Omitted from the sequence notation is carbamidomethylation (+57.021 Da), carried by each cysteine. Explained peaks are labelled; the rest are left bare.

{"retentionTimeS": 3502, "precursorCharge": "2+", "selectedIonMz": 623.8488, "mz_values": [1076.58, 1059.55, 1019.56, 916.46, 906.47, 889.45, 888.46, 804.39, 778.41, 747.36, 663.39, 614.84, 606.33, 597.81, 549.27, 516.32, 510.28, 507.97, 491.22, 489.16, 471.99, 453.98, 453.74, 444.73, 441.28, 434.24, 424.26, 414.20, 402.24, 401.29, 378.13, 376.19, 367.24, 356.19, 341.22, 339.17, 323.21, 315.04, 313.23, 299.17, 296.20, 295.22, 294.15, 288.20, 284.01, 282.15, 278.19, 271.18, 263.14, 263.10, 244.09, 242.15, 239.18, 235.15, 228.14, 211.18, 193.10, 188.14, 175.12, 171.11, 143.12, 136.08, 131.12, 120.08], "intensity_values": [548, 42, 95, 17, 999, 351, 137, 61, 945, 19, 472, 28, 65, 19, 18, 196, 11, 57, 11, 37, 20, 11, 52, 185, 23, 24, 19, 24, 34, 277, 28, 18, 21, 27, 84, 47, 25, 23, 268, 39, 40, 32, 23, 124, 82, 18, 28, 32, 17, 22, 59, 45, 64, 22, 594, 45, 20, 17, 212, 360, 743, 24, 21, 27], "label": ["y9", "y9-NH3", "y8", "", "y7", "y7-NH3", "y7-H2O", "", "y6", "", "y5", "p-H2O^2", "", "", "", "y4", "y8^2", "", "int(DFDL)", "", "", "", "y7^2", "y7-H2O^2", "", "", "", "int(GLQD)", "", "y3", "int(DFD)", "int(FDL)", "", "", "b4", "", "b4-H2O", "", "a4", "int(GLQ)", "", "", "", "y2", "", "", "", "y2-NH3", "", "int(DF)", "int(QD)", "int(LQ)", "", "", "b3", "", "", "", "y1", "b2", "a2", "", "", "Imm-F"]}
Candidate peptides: {"GLGLQDFDLIR": "very strong"}
Mods: none; Formula: C56H91N15O17; Error: +9.1 ppm; Intensity explained: 88%; Backbone bonds with an ion: 9 of 10; Observed mass: 1245.683 Da; Order not shown by the fragments: G1-L2

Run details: Origin (species): Homo sapiens. Fragment ions were generated by HCD.